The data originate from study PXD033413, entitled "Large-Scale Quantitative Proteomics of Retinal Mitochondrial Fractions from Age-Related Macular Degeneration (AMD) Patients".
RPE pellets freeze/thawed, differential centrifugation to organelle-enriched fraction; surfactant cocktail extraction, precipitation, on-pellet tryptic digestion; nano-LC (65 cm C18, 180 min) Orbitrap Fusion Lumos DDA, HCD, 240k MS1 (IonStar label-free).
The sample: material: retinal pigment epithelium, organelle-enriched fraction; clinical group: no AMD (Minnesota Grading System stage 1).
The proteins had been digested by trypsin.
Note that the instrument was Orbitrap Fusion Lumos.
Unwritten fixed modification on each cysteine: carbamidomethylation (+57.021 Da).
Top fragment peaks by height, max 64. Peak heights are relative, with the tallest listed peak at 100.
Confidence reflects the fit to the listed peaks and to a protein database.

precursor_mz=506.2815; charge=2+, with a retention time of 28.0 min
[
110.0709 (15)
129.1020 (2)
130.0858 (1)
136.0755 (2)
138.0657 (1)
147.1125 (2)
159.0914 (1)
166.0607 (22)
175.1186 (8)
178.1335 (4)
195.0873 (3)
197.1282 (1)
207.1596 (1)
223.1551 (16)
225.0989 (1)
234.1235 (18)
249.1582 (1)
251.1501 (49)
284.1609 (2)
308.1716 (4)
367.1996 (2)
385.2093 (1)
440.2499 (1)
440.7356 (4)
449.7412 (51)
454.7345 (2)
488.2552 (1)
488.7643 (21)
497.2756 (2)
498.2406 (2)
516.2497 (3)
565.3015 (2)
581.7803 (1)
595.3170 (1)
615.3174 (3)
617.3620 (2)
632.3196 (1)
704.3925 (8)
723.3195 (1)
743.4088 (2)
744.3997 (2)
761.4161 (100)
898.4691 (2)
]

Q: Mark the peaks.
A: 110.0709 imm H | 175.1186 y_1 | 195.0873 internal HG | 223.1551 a_2 | 251.1501 b_2 | 308.1716 b_3 | 440.7356 y_8-H2O++ | 449.7412 y_8++ | 497.2756 precursor-H2O++ | 595.3170 b_6 | 617.3620 y_5 | 704.3925 y_6 | 743.4088 y_7-H2O | 761.4161 y_7 | 898.4691 y_8

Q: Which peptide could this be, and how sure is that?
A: LHGSSILER [0.99]

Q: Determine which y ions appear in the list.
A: y1, y5, y6, y7 and y8.

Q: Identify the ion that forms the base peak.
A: mz=761.4161; ion=y_7; description=the last 7 residues (GSSILER), charge 1+